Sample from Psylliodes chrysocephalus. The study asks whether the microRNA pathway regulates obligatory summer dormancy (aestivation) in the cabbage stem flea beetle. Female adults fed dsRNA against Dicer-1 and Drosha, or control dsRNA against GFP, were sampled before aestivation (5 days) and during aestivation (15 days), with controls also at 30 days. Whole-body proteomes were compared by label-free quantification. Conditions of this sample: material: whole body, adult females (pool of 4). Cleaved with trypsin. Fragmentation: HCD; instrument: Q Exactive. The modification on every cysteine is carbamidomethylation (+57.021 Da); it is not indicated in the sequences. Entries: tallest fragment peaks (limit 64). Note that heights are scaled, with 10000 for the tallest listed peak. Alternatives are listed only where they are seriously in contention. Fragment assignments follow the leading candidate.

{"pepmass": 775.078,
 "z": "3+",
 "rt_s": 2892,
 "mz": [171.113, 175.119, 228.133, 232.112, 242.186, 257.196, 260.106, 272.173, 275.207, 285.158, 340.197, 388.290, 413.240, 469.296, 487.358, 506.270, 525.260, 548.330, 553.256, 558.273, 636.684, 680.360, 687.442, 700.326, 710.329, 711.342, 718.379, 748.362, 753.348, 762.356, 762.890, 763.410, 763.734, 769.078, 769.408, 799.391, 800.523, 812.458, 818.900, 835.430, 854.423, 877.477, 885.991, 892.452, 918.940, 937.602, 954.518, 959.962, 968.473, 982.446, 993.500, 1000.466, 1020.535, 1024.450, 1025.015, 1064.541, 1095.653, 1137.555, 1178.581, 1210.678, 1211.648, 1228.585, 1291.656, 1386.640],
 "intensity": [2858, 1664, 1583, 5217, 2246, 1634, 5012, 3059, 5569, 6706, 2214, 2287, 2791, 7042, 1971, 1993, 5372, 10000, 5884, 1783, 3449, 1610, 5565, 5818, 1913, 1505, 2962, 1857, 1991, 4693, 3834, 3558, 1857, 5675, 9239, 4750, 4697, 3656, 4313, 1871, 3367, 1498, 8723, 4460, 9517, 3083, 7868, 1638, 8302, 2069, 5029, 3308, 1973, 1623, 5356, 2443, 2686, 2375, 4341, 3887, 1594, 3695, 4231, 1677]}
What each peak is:
y(2)	275.207
y(3)	388.290
y(4)	487.358
y(6)	687.442
y(7)	800.523
y(8)++	469.296
y(10)	1095.653
y(10)++	548.330
y(11)	1210.678
y(15)++	812.458
y(16)++	885.991
y(17)++	954.518
y(18)+++	680.360
y(19)+++	718.379
b(2)	171.113
b(3)	285.158
b(5)	553.256
b(6)	700.326
b(7)	799.391
b(9)	1000.466
b(11)	1228.585
b(13)	1386.640
b(14)++	762.356
b(15)++	818.900
b(16)++	854.423
b(17)++	918.940
b(18)++	968.473
b(19)++	1025.015
y(2)-H2O	257.196
y(16)-NH3++	877.477
b(9)-H2O	982.446
b(14)-H2O++	753.348
b(18)-NH3++	959.962
a(5)	525.260
parent-H2O+++	769.078
parent-NH3+++	769.408
int. LN	228.133
int. LK	242.186
int. LAEV	413.240
Hits:
1. GLNMHFVSNIDGTHLAEVLKK (confidence 99%)
Modified residues: none | Formula: C103H167N29O30S | Intensity explained: 71% | Protein's organism: Psylliodes chrysocephalus | Stretches of unproven order: G1-L2, S8-N9, G12-T13
Looks chimeric with: CVINATGPFTDSIR (2+, m/z 775.89): y(1) 175.119, b(2) 260.106, b(5) 558.273, y(7) 835.430, y(8) 892.452, y(9) 993.500, y(10) 1064.541, y(11) 1178.581, y(12) 1291.656